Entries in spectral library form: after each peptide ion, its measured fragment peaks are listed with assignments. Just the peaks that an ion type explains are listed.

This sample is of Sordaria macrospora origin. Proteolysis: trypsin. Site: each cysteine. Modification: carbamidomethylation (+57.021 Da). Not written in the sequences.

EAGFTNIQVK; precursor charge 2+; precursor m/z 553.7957
84.045[266] E-H2O immonium
84.081[307] K-NH3 immonium
86.097[985] L/I immonium
102.055[155] a1
120.081[999] F immonium
129.102[522] y1-H2O
130.086[217] y1-NH3
147.113[361] y1
173.092[347] a2
183.076[293] b2-H2O
200.139[266] NI-CO internal
201.087[133] b2
216.097[226] TN internal
228.134[79] NI internal
246.181[167] y2
329.182[101] TNI internal
356.232[101] y3-H2O
357.213[117] y3-NH3
374.239[161] y3
457.240[75] TNIQ internal
487.326[202] y4
488.209[97] b5-H2O
601.367[333] y5
702.414[779] y6
906.506[276] y8
Confidence: confident, 99%

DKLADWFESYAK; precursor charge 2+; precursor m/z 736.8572
129.102[738] y1-H2O
130.087[73] y1-NH3
136.076[115] Y immonium
147.112[146] y1
159.092[38] W immonium
200.139[26] y2-H2O
218.150[150] y2
226.119[541] b2-H2O
244.129[363] b2
277.118[23] FE internal
300.157[19] LAD internal
302.113[24] DW internal
313.224[34] KLA internal
329.219[92] a3
334.154[16] WF internal
339.203[306] b3-H2O
340.186[66] b3-NH3
346.137[16] FES-H2O internal
357.213[267] b3
364.153[24] FES internal
373.152[22] ADW internal
381.212[91] y3
400.255[15] a4
411.228[16] b4-NH3
428.252[137] b4
449.183[25] DWF internal
450.235[14] y4-H2O
463.200[23] WFE internal
468.246[231] y4
543.277[91] b5
578.220[28] DWFE internal
579.275[19] y5-H2O
597.288[123] y5
679.341[25] y11++
729.354[38] b6
744.357[258] y6
930.436[390] y7
1045.468[428] y8
1074.479[25] b9-H2O
1092.499[33] b9
1116.498[999] y9
1229.583[639] y10
Confidence: confident, 99%